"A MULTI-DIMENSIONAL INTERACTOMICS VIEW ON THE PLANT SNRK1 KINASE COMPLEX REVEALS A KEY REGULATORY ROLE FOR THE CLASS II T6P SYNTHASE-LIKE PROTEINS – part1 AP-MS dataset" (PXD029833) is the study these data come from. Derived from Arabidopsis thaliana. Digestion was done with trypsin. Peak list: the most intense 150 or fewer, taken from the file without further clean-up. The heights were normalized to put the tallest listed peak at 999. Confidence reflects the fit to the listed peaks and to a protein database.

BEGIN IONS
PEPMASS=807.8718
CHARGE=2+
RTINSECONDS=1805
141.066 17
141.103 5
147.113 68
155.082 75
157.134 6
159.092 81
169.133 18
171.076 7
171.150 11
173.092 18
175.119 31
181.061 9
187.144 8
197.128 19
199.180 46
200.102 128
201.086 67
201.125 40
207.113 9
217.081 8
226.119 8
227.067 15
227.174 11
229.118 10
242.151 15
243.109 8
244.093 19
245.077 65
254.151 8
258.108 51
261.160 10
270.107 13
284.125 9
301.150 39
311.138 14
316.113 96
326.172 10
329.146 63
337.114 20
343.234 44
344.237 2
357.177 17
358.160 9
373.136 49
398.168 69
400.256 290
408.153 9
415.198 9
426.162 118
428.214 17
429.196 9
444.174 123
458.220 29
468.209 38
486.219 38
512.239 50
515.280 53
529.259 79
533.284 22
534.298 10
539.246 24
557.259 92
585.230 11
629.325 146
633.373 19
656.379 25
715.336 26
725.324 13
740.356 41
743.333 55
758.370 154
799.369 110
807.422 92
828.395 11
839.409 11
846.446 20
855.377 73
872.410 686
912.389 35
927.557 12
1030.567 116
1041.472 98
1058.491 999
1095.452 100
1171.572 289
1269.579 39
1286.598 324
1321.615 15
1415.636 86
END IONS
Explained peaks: {"147.113": "y1", "343.234": "y3", "400.256": "y4", "515.280": "y5", "629.325": "y6", "758.370": "y7", "872.410": "y8", "1058.491": "y9", "1171.572": "y10", "1286.598": "y11", "1415.636": "y12", "200.102": "b3", "329.146": "b4", "444.174": "b5", "557.259": "b6", "743.333": "b7", "740.356": "y7-H2O", "855.377": "y8-NH3", "1041.472": "y9-NH3", "1269.579": "y11-NH3", "311.138": "b4-H2O", "426.162": "b5-H2O", "539.246": "b6-H2O", "725.324": "b7-H2O", "301.150": "a4", "529.259": "a6", "715.336": "a7", "799.369": "p-NH3(2+)", "155.082": "GP internal", "169.133": "PV-CO internal", "173.092": "AE-CO internal", "197.128": "PV internal", "201.086": "AE internal", "201.125": "DL-CO internal", "217.081": "ED-CO internal", "227.067": "ED-H2O internal", "229.118": "DL internal", "244.093": "NE internal", "245.077": "ED internal", "254.151": "GPV internal", "258.108": "GAE internal", "270.107": "DGP internal", "316.113": "AED internal", "358.160": "EDL internal", "373.136": "GAED internal", "415.198": "DLW internal", "429.196": "AEDL internal", "159.092": "Imm-W", "344.237": "y3 13C"}
Likeliest peptide: AGAEDLWNENDGPVK (confidence 99%)
Mods: none | Chemical formula: C69H103N19O26 | Theoretical neutral mass: 1613.7322 Da | Precursor mass error: -1.9 ppm | Explained intensity: 83% | Bond coverage: 11 of 14 | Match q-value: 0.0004 | Protein's organism: Arabidopsis thaliana | Residues the ladder does not order: A1-A3, P13-V14